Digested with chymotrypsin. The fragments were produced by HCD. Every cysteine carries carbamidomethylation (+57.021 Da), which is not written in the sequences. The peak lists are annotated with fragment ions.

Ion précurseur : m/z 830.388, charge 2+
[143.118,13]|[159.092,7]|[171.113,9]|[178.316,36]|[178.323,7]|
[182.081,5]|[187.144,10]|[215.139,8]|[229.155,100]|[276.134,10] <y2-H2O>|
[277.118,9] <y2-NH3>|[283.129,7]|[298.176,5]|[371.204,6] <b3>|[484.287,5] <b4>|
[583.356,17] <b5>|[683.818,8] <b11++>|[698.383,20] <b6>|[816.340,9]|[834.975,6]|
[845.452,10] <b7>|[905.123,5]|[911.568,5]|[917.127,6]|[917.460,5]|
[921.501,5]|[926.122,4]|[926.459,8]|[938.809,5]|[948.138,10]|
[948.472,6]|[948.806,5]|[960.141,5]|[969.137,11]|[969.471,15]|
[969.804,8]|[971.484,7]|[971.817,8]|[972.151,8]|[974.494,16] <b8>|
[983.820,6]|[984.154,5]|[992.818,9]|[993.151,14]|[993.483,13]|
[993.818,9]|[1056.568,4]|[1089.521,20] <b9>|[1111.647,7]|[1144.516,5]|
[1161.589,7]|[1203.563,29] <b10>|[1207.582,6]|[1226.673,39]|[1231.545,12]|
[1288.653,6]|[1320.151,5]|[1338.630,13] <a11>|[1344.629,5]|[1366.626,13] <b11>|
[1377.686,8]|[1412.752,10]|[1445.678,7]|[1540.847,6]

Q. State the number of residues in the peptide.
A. The peptide is 13 residues long.

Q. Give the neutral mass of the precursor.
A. 1658.761 Da, i.e. (m/z − 1.00728) × 2.

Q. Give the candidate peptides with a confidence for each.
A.
1) RVDLVDFEDNYQF - secure, 99%
Further peaks fit a co-eluting peptide: AVTSILRVAAEDWKKGDTFSCM(ox)VGHEALPL, 4+, precursor 830.17. Ions: b2 171.113, y2 229.155, b9 911.568, b11 1111.647, b12 1226.673, b13 1412.752, b14 1540.847